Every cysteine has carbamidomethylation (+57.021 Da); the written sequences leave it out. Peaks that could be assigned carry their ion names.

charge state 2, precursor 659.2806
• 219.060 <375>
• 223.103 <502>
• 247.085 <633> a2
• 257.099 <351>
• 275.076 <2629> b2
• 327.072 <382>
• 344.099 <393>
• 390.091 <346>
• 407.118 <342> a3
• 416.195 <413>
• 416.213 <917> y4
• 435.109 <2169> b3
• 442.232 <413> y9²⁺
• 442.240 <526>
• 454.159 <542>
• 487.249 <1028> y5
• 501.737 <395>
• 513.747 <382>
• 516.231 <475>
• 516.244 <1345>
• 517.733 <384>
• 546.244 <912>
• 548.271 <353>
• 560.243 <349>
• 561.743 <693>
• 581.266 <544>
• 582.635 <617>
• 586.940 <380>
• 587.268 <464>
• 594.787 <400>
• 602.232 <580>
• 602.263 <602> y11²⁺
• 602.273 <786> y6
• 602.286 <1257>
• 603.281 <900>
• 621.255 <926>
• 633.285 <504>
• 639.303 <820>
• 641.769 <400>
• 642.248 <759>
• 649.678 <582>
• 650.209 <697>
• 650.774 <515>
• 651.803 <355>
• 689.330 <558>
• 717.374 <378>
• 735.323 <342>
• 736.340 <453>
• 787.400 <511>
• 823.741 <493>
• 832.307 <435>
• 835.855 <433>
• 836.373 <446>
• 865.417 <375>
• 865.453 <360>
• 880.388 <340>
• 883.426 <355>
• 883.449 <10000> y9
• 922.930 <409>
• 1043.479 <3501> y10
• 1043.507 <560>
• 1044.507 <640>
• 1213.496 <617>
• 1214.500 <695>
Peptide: NCCPAIDAGPDK, very strong, 99%
Mods: only the fixed ones
Formula: C52H84N16O20S2
Error: -1.7 ppm
Intensity explained: 45%
Residues the ladder does not order: P4-I6, G9-K12

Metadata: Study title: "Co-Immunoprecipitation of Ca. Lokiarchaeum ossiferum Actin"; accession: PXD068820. The specimen is from Candidatus Lokiarchaeum ossiferum. Recorded for this sample: material: formaldehyde-crosslinked cell lysate; treatment: IgG beads (control); extract: immunoprecipitation, on-bead digest. The protease here was trypsin. Instrument: timsTOF HT.